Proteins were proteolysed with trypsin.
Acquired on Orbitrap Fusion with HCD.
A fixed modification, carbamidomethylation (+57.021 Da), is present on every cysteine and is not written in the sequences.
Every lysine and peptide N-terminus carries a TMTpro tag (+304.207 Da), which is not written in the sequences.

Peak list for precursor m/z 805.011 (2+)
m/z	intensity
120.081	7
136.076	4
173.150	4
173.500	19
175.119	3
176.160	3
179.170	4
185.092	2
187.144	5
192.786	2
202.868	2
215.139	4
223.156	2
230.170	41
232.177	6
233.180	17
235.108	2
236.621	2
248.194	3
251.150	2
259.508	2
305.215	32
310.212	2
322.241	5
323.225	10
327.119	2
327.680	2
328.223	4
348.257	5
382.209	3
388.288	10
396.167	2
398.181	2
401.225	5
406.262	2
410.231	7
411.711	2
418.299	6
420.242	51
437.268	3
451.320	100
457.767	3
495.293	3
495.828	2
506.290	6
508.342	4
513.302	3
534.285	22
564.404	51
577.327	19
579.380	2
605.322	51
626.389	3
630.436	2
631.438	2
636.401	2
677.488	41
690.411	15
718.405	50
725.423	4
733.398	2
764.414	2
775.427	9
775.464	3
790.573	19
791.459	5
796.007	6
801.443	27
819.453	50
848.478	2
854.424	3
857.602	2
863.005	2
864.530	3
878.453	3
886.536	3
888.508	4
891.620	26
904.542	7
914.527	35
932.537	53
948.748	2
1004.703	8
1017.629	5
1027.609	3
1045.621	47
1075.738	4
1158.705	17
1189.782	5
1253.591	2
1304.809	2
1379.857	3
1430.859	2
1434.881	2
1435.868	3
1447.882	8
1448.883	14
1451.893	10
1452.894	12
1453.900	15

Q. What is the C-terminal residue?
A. The residue is lysine (K).

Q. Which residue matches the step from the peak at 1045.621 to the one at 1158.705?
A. Peak-to-peak difference 113.084; matches leucine or isoleucine (L/I), residue mass 113.084.

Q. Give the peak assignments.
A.
y(1) +K	451.32
y(2) +I	564.40
y(3) +L	677.49
y(4) +L	790.57
y(5) +T	891.62
y(6) +L	1004.70
y(7) +A	1075.74
y(8) +N	1189.78
b(1) +D	420.24
b(2) +N	534.29
b(3) +A	605.32
b(4) +L	718.41
b(5) +T	819.45
b(6) +L	932.54
b(7) +L	1045.62
b(8) +I	1158.71
b(5)-H2O	801.44
b(6)-H2O	914.53
b(7)-H2O	1027.61
a(2)	506.29
a(3)	577.33
a(4)	690.41
a(5)	791.46
a(6)	904.54
a(7)	1017.63
prec-H2O^2	796.01
int. LT-CO	187.14
int. LT	215.14
int. LTL-H2O	310.21
int. LTL	328.22
cleaved tag	305.22

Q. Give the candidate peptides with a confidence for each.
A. DNALTLLIK, 99%

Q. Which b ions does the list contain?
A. b1, b2, b3, b4, b5, b6, b7 and b8.

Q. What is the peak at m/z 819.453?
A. m/z 819.453 = b(5); the first 5 residues (DNALT), charge 1+.

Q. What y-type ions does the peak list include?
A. y1, y2, y3, y4, y5, y6, y7 and y8.

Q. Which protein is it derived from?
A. Protein unc-45 homolog A (Unc45a, Q32PZ3), residues 313 to 321; the same sequence is also encoded elsewhere (other genes: 1).